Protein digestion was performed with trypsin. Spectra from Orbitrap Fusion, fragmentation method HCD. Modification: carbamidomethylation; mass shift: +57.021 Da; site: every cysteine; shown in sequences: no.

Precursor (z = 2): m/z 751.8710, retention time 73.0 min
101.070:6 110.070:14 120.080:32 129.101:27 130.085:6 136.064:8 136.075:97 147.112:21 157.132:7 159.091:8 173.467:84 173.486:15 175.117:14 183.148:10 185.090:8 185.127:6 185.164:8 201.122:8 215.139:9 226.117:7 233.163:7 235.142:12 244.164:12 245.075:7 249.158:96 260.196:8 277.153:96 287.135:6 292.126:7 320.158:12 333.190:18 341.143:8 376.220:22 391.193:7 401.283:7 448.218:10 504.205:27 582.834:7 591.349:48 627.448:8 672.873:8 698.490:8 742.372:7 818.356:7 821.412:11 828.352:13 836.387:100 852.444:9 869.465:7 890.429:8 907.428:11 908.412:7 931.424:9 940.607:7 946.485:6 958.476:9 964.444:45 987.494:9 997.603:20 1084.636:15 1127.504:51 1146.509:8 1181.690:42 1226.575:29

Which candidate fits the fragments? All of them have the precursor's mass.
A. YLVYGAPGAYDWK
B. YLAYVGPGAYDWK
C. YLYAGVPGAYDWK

Best fit: A

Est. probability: 99%
Peaks accounted for: y1-H2O at 129.10, y1-NH3 at 130.09, imm Y at 136.08, y1 at 147.11, imm W at 159.09, internal GAP at 226.12, a2 at 249.16, b2 at 277.15, internal YGA at 292.13, internal VYG at 320.16, y2 at 333.19, b3 at 376.22, internal VYGA at 391.19, y3 at 448.22, internal PGAYD at 504.21, b8 at 821.41, y7 at 836.39, y8 at 907.43, y9 at 964.44, y10 at 1127.50, y11 at 1226.58